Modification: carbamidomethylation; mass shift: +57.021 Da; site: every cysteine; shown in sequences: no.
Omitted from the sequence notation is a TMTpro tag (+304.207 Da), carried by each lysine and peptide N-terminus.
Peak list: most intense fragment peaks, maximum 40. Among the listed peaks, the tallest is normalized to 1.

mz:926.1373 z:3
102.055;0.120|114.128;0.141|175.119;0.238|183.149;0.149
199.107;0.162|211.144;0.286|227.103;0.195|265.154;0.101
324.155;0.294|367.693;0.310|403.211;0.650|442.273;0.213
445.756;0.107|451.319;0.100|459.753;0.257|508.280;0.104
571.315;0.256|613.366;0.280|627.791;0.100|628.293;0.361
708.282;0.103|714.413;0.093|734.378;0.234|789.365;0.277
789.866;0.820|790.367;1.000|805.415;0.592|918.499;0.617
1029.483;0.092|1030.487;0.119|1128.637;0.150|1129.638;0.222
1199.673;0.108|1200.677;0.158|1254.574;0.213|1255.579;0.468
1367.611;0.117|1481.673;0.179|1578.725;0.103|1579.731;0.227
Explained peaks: {"175.119": "y(1)+", "613.366": "y(5)+", "714.413": "y(6)+", "1254.574": "y(10)+", "627.791": "y(10)++", "789.365": "y(13)++", "442.273": "b(1)+", "571.315": "b(2)+", "734.378": "b(3)+", "367.693": "b(3)++", "805.415": "b(4)+", "403.211": "b(4)++", "918.499": "b(5)+", "459.753": "b(5)++", "508.280": "b(6)++", "1128.637": "b(7)+", "1199.673": "b(8)+", "183.149": "int(LP-CO)", "199.107": "int(TP)", "211.144": "int(LP)", "227.103": "int(PE)", "324.155": "int(PPE)", "102.055": "imm(E)", "1200.677": "b(8)+ 13C"}
Possible peptides:
* HEYALPLAPPEPEY[Phospho]ATPIVER (secure)
Formula: C119[13C]7H192N27[15N]2O39P
Precursor mass error: +2.0 ppm
Explained intensity: 59%
Cleavages seen: 12 of 20
Species: Homo sapiens
Neutral mass: 2775.390 Da
Residues the ladder does not order: P9-E11, P12-A15, P17-E20

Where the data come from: Source species: Homo sapiens. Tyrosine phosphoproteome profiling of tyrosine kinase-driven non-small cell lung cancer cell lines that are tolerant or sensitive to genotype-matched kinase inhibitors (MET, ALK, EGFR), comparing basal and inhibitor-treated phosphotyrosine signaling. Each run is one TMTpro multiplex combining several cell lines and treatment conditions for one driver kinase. Conditions of this sample: material: cultured cancer cells; medium: RPMI-1640 with 10% FBS; extract: phosphotyrosine peptide immunoprecipitation then Fe-NTA enrichment. Proteins were subjected to digestion with trypsin. Mass spectrometer: Orbitrap Exploris 480. Fragmentation method: HCD.